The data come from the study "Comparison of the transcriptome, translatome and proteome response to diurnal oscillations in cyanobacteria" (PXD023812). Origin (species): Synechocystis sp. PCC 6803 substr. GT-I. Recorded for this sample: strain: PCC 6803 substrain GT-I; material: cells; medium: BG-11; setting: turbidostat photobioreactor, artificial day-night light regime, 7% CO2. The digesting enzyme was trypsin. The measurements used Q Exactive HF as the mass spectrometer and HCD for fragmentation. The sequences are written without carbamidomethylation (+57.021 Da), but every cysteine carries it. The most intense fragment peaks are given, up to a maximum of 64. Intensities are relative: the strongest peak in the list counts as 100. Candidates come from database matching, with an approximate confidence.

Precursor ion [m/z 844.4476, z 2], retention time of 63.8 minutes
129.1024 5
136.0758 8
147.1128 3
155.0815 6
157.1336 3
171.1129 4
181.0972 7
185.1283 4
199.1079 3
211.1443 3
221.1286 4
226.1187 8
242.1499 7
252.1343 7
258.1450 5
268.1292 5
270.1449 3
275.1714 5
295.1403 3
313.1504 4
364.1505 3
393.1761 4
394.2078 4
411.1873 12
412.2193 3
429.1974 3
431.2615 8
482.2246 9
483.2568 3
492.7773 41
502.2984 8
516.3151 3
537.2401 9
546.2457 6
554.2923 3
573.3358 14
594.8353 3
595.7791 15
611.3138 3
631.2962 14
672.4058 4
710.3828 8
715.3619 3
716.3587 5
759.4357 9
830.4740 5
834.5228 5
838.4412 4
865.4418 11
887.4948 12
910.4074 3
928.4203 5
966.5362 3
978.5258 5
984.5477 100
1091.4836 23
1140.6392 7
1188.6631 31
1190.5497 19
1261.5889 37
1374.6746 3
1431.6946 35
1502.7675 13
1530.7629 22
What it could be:
  (+42.01)-TSPTAPLISFDQLQK (0.99)
PTMs: acetylation on the N-terminus
Elemental formula: C76H122N18O25
Calculated monoisotopic mass: 1686.8829 Da
Precursor error: -1.3 ppm
Intensity explained: 15%
Bonds covered: 7 of 14
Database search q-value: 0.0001
Protein match: ABC transporter (slr1735, P73721)
Position in protein: 2-16
Organism: Synechocystis sp.
Marked peaks:
129.1024 5 y1-18
136.0758 8 ?
147.1128 3 y1
155.0815 6 ?
157.1336 3 ?
171.1129 4 ?
181.0972 7 ?
185.1283 4 ?
199.1079 3 ?
211.1443 3 ?
221.1286 4 ?
226.1187 8 ?
242.1499 7 ?
252.1343 7 ?
258.1450 5 y2-17
268.1292 5 ?
270.1449 3 ?
275.1714 5 y2
295.1403 3 ?
313.1504 4 ?
364.1505 3 ?
393.1761 4 ?
394.2078 4 ?
411.1873 12 b4-18
412.2193 3 ?
429.1974 3 b4
431.2615 8 ?
482.2246 9 b5-18
483.2568 3 ?
492.7773 41 ?
502.2984 8 ?
516.3151 3 y4
537.2401 9 ?
546.2457 6 ?
554.2923 3 ?
573.3358 14 ?
594.8353 3 y10^2
595.7791 15 ?
611.3138 3 ?
631.2962 14 ?
672.4058 4 ?
710.3828 8 ?
715.3619 3 ?
716.3587 5 ?
759.4357 9 ?
830.4740 5 ?
834.5228 5 ?
838.4412 4 ?
865.4418 11 y7
887.4948 12 ?
910.4074 3 ?
928.4203 5 ?
966.5362 3 ?
978.5258 5 y8
984.5477 100 ?
1091.4836 23 ?
1140.6392 7 ?
1188.6631 31 y10
1190.5497 19 ?
1261.5889 37 ?
1374.6746 3 ?
1431.6946 35 ?
1502.7675 13 ?
1530.7629 22 ?